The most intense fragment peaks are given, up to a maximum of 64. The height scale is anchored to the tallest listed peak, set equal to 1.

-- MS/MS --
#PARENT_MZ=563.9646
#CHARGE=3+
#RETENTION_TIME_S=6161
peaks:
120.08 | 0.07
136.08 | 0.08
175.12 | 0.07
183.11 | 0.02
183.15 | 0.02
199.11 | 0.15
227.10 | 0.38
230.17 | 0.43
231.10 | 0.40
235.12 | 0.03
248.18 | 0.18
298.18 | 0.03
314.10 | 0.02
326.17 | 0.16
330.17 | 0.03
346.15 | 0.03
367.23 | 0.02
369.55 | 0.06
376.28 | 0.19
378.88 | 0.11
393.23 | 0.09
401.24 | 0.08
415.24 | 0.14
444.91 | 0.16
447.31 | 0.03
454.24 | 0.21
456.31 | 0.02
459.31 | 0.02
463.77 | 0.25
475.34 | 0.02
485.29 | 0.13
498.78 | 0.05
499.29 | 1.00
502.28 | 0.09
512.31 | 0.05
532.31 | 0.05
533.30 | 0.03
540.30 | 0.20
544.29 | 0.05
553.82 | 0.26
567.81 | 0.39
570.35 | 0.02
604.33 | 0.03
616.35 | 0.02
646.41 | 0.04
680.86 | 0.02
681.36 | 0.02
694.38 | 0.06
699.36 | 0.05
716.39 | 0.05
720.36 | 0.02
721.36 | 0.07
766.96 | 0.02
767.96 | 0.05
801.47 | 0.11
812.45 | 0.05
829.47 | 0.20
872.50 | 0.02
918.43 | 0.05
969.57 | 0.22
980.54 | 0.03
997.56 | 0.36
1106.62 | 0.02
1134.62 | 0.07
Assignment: [TMT6plex]-RGESGLPAHPEVPD
Reliability: 0.99
PTMs: a TMT 6/10/11-plex tag on the N-terminus | Explained intensity: 61% | Backbone bonds with an ion: 8 of 13 | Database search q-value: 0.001 | From protein: LIM domain kinase 1 (LIMK1, P53667) | Location: 634-647 | Organism: Homo sapiens | Stretches of unproven order: R1-G5, P13-D14
Assigned peaks: 231.10 -> y2; 330.17 -> y3; 716.39 -> b5; 829.47 -> b6; 415.24 -> b6++; 463.77 -> b7++; 997.56 -> b8; 499.29 -> b8++; 1134.62 -> b9; 567.81 -> b9++; 616.35 -> b10++; 680.86 -> b11++; 699.36 -> b5-NH3; 812.45 -> b6-NH3; 980.54 -> b8-NH3; 801.47 -> a6; 969.57 -> a8; 199.11 -> PE-CO internal; 227.10 -> PE internal; 235.12 -> HP internal; 326.17 -> PEV internal; 230.17 -> whole tag

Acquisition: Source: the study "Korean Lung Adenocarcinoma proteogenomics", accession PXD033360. The sample was obtained from Homo sapiens. The sample: material: lung tissue; clinical group: never-smoker lung adenocarcinoma without EGFR or ALK alteration; extract: tryptic peptides, high-pH reversed-phase fraction, global proteome; fraction: 9. Proteolysis: trypsin. Acquisition details: instrument Q Exactive, fragmentation HCD.